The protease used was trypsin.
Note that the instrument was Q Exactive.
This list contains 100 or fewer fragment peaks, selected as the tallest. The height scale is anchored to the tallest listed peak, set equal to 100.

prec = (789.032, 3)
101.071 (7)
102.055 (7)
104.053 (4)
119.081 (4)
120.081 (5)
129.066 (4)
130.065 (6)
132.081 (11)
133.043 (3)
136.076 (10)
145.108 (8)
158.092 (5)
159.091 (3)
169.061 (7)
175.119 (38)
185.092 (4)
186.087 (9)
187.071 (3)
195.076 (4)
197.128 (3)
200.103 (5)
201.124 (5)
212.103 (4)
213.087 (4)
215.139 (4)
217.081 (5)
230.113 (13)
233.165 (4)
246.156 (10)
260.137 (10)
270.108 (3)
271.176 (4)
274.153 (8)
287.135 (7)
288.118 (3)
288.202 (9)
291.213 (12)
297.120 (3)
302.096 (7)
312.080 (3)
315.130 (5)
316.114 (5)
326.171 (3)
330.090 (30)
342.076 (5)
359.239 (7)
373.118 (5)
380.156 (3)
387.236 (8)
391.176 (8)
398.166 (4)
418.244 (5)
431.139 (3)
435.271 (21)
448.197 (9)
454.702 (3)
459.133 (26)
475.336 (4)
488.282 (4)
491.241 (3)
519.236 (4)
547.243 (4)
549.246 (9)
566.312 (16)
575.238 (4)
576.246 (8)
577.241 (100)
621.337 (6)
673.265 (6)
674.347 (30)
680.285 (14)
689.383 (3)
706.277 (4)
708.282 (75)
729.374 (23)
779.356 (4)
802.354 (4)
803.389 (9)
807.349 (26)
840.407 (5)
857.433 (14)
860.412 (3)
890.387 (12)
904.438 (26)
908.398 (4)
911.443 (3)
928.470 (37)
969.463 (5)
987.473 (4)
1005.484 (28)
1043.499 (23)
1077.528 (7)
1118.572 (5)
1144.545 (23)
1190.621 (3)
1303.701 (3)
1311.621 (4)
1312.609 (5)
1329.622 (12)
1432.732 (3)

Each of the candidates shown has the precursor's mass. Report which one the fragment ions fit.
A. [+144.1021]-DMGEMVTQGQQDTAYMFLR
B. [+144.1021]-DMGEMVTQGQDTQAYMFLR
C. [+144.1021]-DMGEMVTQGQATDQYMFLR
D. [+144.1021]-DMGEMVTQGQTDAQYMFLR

Candidate D: [+144.1021]-DMGEMVTQGQTDAQYMFLR. b and y ions with a match: 14 for A, 15 for B, 15 for C and 17 for D.

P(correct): 0.99
Assignments: imm. Q at 101.071; imm. E at 102.055; imm. M at 104.053; imm. F at 120.081; imm. Y at 136.076; tag ion at 145.108; y1-NH3 at 158.092; int. GE-H2O at 169.061; y1 at 175.119; int. QG at 186.087; int. GE at 187.071; int. AQ at 200.103; int. VT at 201.124; int. TQ-H2O at 212.103; int. TD at 217.081; int. TQ at 230.113; b1 at 260.137; int. TDA-H2O at 270.108; y2-NH3 at 271.176; int. TQG at 287.135; int. TDA at 288.118; y2 at 288.202; int. DAQ at 315.130; b2 at 391.176; y3-NH3 at 418.244; y3 at 435.271; b3 at 448.197; a4 at 549.246; y4 at 566.312; b4 at 577.241; a5 at 680.285; b5 at 708.282; y5 at 729.374; a6 at 779.356; b6 at 807.349; y6-NH3 at 840.407; y6 at 857.433; b7-H2O at 890.387; b7 at 908.398; y7-NH3 at 911.443; y7 at 928.470; y8 at 1043.499; y9 at 1144.545; y11-H2O at 1311.621; y11-NH3 at 1312.609; y11 at 1329.622